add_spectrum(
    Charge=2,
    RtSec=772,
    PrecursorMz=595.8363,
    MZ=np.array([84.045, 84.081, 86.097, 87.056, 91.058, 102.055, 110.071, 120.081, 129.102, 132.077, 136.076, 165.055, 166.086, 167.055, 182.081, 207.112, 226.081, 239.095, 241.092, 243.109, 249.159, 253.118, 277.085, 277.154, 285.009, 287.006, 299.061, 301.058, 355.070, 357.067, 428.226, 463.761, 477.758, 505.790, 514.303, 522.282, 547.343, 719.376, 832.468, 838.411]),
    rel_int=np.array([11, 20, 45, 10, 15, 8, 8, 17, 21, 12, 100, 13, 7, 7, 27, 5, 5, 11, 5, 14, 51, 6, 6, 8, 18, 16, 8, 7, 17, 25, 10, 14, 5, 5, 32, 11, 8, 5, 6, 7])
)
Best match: NQVIIRERY (90%)
PTMs: none
Molecular formula: C52H87N17O15
Calculated monoisotopic mass: 1189.6568 Da
Precursor mass error: +1.1 ppm
Share of listed intensity explained: 37%
Cleavages seen: 2 of 8
Annotation: {"Imm-Y": 136.076, "Imm-L/I": 86.097, "y1": 182.081, "b2": 243.109, "Imm-E-H2O": 84.045, "a1": 87.056, "Imm-E": 102.055, "y6-NH3": 832.468, "b2-NH3": 226.081, "y5-NH3": 719.376}

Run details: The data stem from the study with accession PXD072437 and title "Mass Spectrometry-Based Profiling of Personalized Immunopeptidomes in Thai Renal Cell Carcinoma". The analysed material came from Homo sapiens. No protease was added before measurement. The instrument was Q Exactive HF.